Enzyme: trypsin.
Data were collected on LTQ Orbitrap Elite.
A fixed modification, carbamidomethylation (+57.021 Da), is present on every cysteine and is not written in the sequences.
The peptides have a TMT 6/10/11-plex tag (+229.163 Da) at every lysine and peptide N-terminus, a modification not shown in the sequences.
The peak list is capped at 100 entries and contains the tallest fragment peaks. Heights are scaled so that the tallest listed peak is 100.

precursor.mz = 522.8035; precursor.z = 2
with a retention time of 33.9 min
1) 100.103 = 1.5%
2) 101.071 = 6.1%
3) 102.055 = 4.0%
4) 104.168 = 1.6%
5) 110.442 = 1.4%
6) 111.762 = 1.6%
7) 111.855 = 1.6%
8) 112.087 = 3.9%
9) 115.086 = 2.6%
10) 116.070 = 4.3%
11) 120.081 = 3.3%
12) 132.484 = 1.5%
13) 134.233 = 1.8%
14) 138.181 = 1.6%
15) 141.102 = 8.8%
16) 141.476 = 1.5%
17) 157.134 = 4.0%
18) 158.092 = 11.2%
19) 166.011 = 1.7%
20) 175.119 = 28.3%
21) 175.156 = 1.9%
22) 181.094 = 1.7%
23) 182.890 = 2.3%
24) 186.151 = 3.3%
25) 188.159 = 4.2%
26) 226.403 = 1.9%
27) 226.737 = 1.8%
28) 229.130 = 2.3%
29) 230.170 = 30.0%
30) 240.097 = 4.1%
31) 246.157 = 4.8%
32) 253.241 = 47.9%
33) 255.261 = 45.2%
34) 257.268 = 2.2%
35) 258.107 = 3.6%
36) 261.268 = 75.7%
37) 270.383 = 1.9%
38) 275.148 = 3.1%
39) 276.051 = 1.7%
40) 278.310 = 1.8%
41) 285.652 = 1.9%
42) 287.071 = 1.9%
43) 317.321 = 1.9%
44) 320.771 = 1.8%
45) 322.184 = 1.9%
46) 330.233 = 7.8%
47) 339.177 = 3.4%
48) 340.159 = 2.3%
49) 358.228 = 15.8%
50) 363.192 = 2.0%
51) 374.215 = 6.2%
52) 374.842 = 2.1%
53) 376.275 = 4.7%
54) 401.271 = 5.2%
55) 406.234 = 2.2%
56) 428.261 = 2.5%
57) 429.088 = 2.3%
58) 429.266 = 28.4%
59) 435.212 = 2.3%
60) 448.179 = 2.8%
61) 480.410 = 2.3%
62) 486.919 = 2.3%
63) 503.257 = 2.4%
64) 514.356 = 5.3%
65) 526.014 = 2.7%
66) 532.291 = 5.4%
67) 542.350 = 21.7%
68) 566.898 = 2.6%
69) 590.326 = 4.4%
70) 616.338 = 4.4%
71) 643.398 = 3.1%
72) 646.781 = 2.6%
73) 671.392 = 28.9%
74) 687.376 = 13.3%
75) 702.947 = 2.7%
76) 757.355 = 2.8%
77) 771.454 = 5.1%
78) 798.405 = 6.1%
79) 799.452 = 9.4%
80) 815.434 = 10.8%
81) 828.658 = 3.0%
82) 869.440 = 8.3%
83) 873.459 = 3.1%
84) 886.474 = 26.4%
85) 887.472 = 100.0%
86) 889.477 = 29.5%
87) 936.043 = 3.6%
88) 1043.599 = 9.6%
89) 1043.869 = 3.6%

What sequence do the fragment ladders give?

The precursor ion at m/z 522.8035 carries charge 2+, so its neutral mass is 1043.592 Da.

y ladder as read from the C-terminus, with water plus a proton (19.018) as the base:
y1 175.119: +156.101 = R
y2 246.157: +71.038 = A
y3 374.215: +128.058 = Q
y4 503.257: +129.042 = E
y5 616.338: +113.081 = L/I
y6 687.376: +71.038 = A
From the last y ion up to MH+: 357.22 = Q with the terminal +229.16

The b ions, taken from the N-terminus, build up from a proton (1.007):
b1 358.228: +357.221 = Q with the terminal +229.16
b2 429.266: +71.038 = A
b3 542.350: +113.084 = L/I
b4 671.392: +129.042 = E
b5 799.452: +128.060 = Q
Step from the last b ion to MH+ less water: 227.14 = a gap, perhaps A + R, or L/I + N, or Q + V

Matched peptide: QAIEQAR. Calculated mass: 1043.593 Da. Caveat: nothing in these steps tells L from I.

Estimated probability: 98%
Labelled peaks: 230.170 [cleaved tag], 671.392 [b4], 429.266 [b2], 175.119 [y1], 542.350 [b3], 358.228 [b1], 687.376 [y6], 158.092 [y1-NH3], 799.452 [b5], 330.233 [a1], 374.215 [y3], 101.071 [imm(Q)], 514.356 [a3], 401.271 [a2], 771.454 [a5], 246.157 [y2], 616.338 [y5], 102.055 [imm(E)], 112.087 [imm(R-NH3)], 643.398 [a4], 503.257 [y4], 229.130 [y2-NH3]